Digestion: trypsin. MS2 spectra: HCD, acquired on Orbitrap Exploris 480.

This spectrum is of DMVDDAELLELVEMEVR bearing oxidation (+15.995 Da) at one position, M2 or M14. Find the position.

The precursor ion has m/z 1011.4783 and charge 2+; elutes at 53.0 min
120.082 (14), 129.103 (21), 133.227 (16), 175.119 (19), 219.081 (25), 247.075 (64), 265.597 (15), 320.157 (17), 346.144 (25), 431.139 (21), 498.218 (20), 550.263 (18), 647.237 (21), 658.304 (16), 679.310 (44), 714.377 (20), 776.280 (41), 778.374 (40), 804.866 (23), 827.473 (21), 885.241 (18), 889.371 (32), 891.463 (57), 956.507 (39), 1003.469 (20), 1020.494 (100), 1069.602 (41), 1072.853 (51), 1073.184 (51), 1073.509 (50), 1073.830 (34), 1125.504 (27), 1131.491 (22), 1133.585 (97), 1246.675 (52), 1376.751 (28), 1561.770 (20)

The fragment evidence, b2 at 247.075, y8 at 1020.494 and y9 at 1133.585, agrees with M14 but not with M2. With the modification at M14, the peptide reads DMVDDAELLELVEM(+15.99)EVR.

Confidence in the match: 0.99
What each peak is: 175.119 = y1 | 550.263 = y4 | 679.310 = y5 | 778.374 = y6 | 891.463 = y7 | 1020.494 = y8 | 1133.585 = y9 | 1246.675 = y10 | 1561.770 = y13 | 247.075 = b2 | 346.144 = b3 | 647.237 = b6 | 776.280 = b7 | 889.371 = b8 | 1131.491 = b10 | 714.377 = y6-64 | 956.507 = y8-64 | 1003.469 = y8-17 | 219.081 = a2 | 431.139 = int(DDAE)